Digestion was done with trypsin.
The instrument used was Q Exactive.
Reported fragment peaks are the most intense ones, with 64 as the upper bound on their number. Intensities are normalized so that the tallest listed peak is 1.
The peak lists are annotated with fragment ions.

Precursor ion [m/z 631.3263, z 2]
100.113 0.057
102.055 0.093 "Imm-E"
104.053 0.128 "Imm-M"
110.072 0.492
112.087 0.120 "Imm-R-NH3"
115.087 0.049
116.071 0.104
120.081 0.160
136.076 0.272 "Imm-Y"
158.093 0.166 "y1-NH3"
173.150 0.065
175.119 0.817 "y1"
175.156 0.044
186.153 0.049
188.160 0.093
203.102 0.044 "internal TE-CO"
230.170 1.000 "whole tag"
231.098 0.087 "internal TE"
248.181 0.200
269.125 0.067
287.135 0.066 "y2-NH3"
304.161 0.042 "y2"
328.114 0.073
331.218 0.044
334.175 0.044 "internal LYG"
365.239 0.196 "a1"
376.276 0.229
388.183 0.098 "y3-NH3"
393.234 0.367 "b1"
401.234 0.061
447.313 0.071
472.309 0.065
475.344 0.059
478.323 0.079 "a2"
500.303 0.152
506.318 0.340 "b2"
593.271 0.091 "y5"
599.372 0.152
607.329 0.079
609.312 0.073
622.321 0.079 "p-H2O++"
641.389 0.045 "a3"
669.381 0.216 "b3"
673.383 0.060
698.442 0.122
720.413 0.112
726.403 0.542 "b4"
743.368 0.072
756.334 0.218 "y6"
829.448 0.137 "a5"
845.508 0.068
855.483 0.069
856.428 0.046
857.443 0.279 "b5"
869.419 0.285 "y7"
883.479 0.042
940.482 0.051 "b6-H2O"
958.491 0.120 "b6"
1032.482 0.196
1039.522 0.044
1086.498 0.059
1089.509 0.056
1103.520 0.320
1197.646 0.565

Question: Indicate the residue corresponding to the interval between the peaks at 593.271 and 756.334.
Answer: It works out to 163.063, which fits tyrosine (Y) (residue mass 163.063).

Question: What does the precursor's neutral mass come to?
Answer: The calculation (m/z − 1.00728) × 2 returns 1260.638 Da.

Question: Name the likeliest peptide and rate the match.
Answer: (+229.16)-YLYGMTER
Certainty: near certain, 99%
Not ruled out: n/a

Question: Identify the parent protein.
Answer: Small ribosomal subunit protein uS4 (rpsD, P66562), residues 59 to 66.

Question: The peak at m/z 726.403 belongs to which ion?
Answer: m/z 726.403 is b4: the first 4 residues (YLYG), charge 1+.

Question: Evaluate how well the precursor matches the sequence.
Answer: Computed m/z 631.3261, giving +0.4 ppm error.